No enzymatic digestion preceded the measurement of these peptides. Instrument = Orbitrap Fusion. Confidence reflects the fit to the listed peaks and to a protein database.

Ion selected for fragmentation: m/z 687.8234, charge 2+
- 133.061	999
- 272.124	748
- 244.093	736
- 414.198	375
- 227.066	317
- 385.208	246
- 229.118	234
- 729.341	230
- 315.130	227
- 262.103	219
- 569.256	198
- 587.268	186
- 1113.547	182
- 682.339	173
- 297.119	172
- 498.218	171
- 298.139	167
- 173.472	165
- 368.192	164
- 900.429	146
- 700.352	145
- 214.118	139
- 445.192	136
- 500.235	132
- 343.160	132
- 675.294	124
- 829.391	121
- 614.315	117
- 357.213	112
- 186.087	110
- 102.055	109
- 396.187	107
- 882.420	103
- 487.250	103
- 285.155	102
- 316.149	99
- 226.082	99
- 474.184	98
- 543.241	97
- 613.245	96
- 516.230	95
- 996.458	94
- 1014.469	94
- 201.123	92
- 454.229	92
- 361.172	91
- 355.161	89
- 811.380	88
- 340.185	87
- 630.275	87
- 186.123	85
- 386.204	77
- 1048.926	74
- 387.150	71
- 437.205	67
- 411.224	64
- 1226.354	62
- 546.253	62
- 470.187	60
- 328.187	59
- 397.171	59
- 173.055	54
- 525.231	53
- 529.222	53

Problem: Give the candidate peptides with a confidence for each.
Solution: GDVIDSIEANVEN
Confidence in the match: high, 99%

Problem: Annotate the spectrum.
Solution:
m/z 102.055: immonium E
m/z 133.061: y1
m/z 173.055: b2
m/z 186.087: internal AN
m/z 186.123: internal NV-CO
m/z 201.123: internal SI
m/z 214.118: internal NV
m/z 229.118: internal ID
m/z 244.093: y2-H2O
m/z 262.103: y2
m/z 272.124: b3
m/z 285.155: internal ANV
m/z 297.119: internal EAN-H2O
m/z 298.139: internal IDS-H2O
m/z 315.130: internal EAN
m/z 316.149: internal IDS
m/z 328.187: internal DVI
m/z 343.160: y3-H2O
m/z 357.213: a4
m/z 361.172: y3
m/z 385.208: b4
m/z 414.198: internal EANV
m/z 445.192: internal DSIE
m/z 500.235: b5
m/z 529.222: y5-NH3
m/z 546.253: y5
m/z 569.256: b6-H2O
m/z 587.268: b6
m/z 675.294: y6
m/z 682.339: b7-H2O
m/z 700.352: b7
m/z 811.380: b8-H2O
m/z 829.391: b8
m/z 882.420: b9-H2O
m/z 900.429: b9
m/z 996.458: b10-H2O
m/z 1014.469: b10
m/z 1113.547: b11

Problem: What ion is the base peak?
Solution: At m/z 133.061 the ion is y1, which denotes the last residue (N), charge 1+.

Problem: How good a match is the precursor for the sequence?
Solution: Theoretical m/z 687.8228; mass error +0.9 ppm.

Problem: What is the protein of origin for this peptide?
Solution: Syntaxin-7 (STX7, O15400), residues 200 to 212.